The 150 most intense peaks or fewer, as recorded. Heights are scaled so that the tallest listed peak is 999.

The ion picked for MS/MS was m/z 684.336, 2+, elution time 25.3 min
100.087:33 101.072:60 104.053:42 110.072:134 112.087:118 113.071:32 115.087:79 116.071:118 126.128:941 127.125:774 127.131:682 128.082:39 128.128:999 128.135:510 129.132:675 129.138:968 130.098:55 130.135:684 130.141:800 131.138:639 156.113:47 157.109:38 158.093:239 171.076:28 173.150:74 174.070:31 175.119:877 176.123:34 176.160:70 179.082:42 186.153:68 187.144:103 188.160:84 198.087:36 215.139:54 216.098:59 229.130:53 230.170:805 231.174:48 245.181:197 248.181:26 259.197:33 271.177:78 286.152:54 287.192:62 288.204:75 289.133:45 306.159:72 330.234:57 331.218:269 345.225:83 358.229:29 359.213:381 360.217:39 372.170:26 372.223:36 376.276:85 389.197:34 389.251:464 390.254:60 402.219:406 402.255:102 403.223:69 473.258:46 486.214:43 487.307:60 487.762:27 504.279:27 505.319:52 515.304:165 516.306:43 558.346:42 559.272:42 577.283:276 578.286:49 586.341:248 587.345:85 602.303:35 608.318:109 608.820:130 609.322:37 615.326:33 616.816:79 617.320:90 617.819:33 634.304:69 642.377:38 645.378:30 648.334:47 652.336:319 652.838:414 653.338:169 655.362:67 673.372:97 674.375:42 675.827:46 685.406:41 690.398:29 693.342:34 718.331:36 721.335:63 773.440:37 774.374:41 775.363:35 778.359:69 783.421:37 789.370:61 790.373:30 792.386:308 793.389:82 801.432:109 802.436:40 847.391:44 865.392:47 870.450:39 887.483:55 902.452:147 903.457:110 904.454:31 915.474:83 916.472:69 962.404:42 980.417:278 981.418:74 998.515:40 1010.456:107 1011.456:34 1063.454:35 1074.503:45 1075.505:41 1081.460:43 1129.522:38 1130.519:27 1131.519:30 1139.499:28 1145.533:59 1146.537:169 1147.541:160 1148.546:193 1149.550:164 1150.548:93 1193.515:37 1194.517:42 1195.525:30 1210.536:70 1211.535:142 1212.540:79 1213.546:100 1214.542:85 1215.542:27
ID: [TMT6plex]-GDIASQNM[Oxidation]MR
Confidence: 0.98
Lower-ranked matches: -
Intensity explained: 64%; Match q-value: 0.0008; Source protein: Collagen alpha-1(XII) chain (Col12a1, Q60847); Precursor neutral mass: 1366.657 Da; Order not fixed by the main ion series: none
Peak labels:
101.072  imm. Q
104.053  imm. M
112.087  imm. R-NH3
126.128  reporter ion
127.125  reporter ion
127.131  reporter ion
128.128  reporter ion
128.135  reporter ion
129.132  reporter ion
129.138  reporter ion
130.135  reporter ion
130.141  reporter ion
131.138  reporter ion
157.109  y1-H2O
158.093  y1-NH3
175.119  y1
176.123  y1 isotope
230.170  intact tag
231.174  intact tag isotope
259.197  a1
287.192  b1
289.133  y2-NH3
306.159  y2
389.197  y3-CH4SO
402.219  b2
403.223  b2 isotope
487.307  a3
515.304  b3
516.306  b3 isotope
558.346  a4
586.341  b4
587.345  b4 isotope
645.378  a5
652.336  p-CH4SO(2+)
652.838  p-CH4SO(2+) isotope
653.338  p-CH4SO(2+) 2nd isotope
655.362  b5-H2O
673.372  b5
674.375  b5 isotope
675.827  p-NH3(2+)
718.331  y6-CH4SO
773.440  a6
783.421  b6-H2O
789.370  y7-CH4SO
790.373  y7-CH4SO isotope
801.432  b6
802.436  b6 isotope
887.483  a7
902.452  y8-CH4SO
903.457  y8-CH4SO isotope
904.454  y8-CH4SO 2nd isotope
915.474  b7
916.472  b7 isotope
998.515  b8-CH4SO

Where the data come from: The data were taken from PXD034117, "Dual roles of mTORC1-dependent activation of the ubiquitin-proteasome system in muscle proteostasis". The specimen is from Mus musculus. The sample: material: skeletal muscle. Protease for the digest: trypsin. Analysis was carried out on Q Exactive HF.